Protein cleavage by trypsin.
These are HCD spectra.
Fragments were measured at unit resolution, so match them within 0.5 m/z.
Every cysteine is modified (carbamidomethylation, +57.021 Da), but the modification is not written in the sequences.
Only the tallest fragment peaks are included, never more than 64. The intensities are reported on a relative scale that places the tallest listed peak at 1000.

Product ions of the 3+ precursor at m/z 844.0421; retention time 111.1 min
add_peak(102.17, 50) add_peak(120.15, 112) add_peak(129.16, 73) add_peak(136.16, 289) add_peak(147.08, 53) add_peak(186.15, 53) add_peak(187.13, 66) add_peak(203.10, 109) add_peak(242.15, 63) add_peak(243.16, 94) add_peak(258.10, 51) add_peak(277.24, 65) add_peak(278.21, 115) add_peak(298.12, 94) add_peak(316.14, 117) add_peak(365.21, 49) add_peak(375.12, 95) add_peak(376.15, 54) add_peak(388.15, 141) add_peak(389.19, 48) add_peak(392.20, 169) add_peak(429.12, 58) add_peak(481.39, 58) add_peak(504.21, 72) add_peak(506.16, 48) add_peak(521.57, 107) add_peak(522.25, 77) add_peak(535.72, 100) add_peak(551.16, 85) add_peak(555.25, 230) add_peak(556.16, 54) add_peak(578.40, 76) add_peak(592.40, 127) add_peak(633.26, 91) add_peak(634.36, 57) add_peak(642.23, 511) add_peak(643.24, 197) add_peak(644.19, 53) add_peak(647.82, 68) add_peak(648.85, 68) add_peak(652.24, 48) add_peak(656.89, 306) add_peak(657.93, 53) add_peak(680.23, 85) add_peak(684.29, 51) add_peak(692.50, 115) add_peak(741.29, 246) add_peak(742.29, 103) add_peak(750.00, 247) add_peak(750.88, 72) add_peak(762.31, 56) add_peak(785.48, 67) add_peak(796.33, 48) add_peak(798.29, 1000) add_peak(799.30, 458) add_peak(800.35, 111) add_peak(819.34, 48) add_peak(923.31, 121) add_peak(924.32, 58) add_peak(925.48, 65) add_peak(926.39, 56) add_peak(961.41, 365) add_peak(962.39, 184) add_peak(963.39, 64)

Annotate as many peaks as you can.
147.08 -> y1 +K, 392.20 -> y3 +NM, 555.25 -> y4 +Y, 642.23 -> y5 +S, 741.29 -> y6 +V, 798.29 -> y7 +G, 961.41 -> y8 +Y, 481.39 -> y8²⁺, 203.10 -> b2 +DS, 388.15 -> b4 +GQ, 551.16 -> b5 +Y, 680.23 -> b6 +E, 923.31 -> b8 +KD, 535.72 -> b9²⁺ +F, 592.40 -> b10²⁺ +L, 656.89 -> b11²⁺ +E, 692.50 -> b12²⁺ +A, 750.00 -> b13²⁺ +D, 785.48 -> b14²⁺ +A, 129.16 -> y1-H2O, 375.12 -> y3-NH3, 242.15 -> b3-H2O, 652.24 -> a6, 278.21 -> y2 or y4²⁺, 120.15 -> imm. F, 136.16 -> imm. Y, 389.19 -> b4 M+1, 556.16 -> y4 M+1, 643.24 -> y5 M+1, 742.29 -> y6 M+1, 799.30 -> y7 M+1, 924.32 -> b8 M+1, 962.39 -> y8 M+1

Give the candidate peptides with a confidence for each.
DSGQYEKDFLEADAYGVSYNMK
Conf.: 99%

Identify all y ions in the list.
y1, y3, y4, y5, y6, y7 and y8.

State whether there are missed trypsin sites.
1 found, after K7.

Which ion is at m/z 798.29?
m/z 798.29 corresponds to y7, i.e. the last 7 residues (GVSYNMK), charge 1+.

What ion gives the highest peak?
The peak at m/z 798.29 belongs to y7, i.e. the last 7 residues (GVSYNMK), charge 1+.